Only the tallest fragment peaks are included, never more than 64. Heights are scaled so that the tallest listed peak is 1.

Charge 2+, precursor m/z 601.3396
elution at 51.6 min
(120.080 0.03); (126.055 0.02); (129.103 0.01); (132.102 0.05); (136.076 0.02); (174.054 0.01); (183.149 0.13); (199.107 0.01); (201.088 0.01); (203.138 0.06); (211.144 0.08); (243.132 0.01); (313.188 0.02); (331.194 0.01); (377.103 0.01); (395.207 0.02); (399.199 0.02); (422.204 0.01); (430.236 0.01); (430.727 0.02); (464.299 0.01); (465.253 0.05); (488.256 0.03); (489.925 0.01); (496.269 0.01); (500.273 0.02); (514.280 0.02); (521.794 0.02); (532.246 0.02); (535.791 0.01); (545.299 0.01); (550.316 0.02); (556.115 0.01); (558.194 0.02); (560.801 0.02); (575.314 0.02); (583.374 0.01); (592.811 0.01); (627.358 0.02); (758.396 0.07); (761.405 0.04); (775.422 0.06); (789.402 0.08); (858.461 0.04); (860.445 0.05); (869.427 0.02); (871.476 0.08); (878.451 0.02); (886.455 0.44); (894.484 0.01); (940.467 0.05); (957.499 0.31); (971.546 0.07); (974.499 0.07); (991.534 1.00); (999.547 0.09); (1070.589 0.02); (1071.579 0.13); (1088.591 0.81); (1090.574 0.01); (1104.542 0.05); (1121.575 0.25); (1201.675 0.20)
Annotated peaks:
* 991.534 = y8
* 1088.591 = y9
* 1201.675 = parent
* 183.149 = a2
* 1071.579 = y9-17
* 999.547 = b8
* 211.144 = b2
* 789.402 = int PRYPFQ
* 871.476 = b7
* 974.499 = y8-17
* 758.396 = int PPRYPF
* 971.546 = a8
* 203.138 = y2
* 132.102 = y1
* 120.080 = Imm-F
* 500.273 = b8^2
* 136.076 = Imm-Y
* 313.188 = y3-18
* 514.280 = int PPRY
* 627.358 = b5
* 1070.589 = b9
* 575.314 = y5
* 894.484 = y7
* 331.194 = y3
* 535.791 = b9^2
* 496.269 = y8^2
* 464.299 = b4
Proposed sequence: IPPRYPFQAL
Posterior probability: 99%
Competing matches: nothing close
PTMs: none
Molecular formula: C59H88N14O13
Error: -0.7 ppm
Intensity explained: 64%
Protein: Trinucleotide repeat-containing gene 18 protein (TNRC18, O15417)
Measured neutral mass: 1200.665 Da

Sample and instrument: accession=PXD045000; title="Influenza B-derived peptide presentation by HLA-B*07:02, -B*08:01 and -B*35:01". organism=Homo sapiens. Recorded for this sample: strain: C1R.B*07:02; material: B-lymphoblastoid cells; genotype: transfected with HLA-B*07:02; treatment: uninfected; extract: HLA class I peptides immunopurified with W6/32 antibody; fraction: pool 5. These peptides were analyzed without prior protease digestion. Spectra from Q Exactive.